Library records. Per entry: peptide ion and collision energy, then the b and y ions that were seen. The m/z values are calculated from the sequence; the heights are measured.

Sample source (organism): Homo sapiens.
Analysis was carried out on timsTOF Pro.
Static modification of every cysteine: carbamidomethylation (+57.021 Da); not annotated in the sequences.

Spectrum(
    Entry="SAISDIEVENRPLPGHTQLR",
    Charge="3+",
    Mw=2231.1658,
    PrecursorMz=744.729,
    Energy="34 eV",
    ms2=[(272.16, 19.4, "b3"), (474.22, 38.1, "b5"), (517.31, 42.9, "y4"), (587.30, 30.4, "b6"), (644.87, 32.5, "y11++"), (654.37, 16.6, "y5"), (709.39, 42.2, "y12++"), (758.92, 25.6, "y13++"), (808.44, 25.3, "y7"), (815.41, 22.8, "b8"), (823.44, 24.2, "y14++"), (858.44, 29.1, "b16++"), (879.98, 37.4, "y15++"), (921.53, 11.8, "y8"), (937.50, 33.6, "y16++"), (944.46, 3.1, "b9"), (972.99, 37.0, "b18++"), (981.01, 100.0, "y17++"), (1018.58, 22.5, "y9"), (1029.53, 23.9, "b19++"), (1037.56, 35.3, "y18++"), (1073.07, 31.2, "y19++"), (1424.74, 19.4, "b13")]
)

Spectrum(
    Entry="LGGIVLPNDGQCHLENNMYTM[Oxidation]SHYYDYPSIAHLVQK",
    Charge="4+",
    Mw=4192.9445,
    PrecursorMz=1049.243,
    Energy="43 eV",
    ms2=[(341.22, 34.7, "b4"), (374.24, 41.9, "y3"), (440.29, 75.8, "b5"), (487.32, 100.0, "y4"), (553.37, 44.4, "b6"), (695.42, 67.7, "y6"), (808.50, 21.0, "y7"), (992.59, 99.2, "y9"), (1155.65, 57.3, "y10"), (1360.61, 43.6, "y22++"), (1433.74, 8.9, "y12")]
)

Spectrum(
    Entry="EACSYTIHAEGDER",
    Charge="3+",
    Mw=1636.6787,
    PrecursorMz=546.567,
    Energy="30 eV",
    ms2=[(304.16, 33.6, "y2"), (407.18, 55.7, "y7++"), (463.72, 38.7, "y8++"), (476.21, 40.3, "y4"), (514.24, 30.8, "y9++"), (595.78, 49.4, "y10++"), (605.25, 13.8, "y5"), (639.29, 31.2, "y11++"), (676.29, 13.0, "y6"), (719.31, 43.1, "y12++"), (813.35, 25.7, "y7"), (926.43, 13.8, "y8"), (1027.48, 100.0, "y9")]
)

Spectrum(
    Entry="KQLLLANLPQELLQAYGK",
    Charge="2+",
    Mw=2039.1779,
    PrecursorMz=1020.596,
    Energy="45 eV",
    ms2=[(367.20, 78.2, "y3"), (483.33, 46.0, "b4"), (566.29, 50.0, "y5"), (596.41, 71.8, "b5"), (667.45, 100.0, "b6"), (679.38, 56.4, "y6"), (781.49, 42.7, "b7"), (894.58, 55.7, "b8"), (1146.62, 41.1, "y10"), (1259.70, 45.2, "y11")]
)

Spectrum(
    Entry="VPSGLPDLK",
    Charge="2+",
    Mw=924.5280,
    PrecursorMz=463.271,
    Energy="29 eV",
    ms2=[(260.20, 56.9, "y2"), (454.27, 100.0, "b5"), (472.28, 41.2, "y4"), (585.36, 77.8, "y5"), (642.38, 40.5, "y6"), (666.35, 28.1, "b7"), (729.41, 54.2, "y7"), (826.47, 60.1, "y8")]
)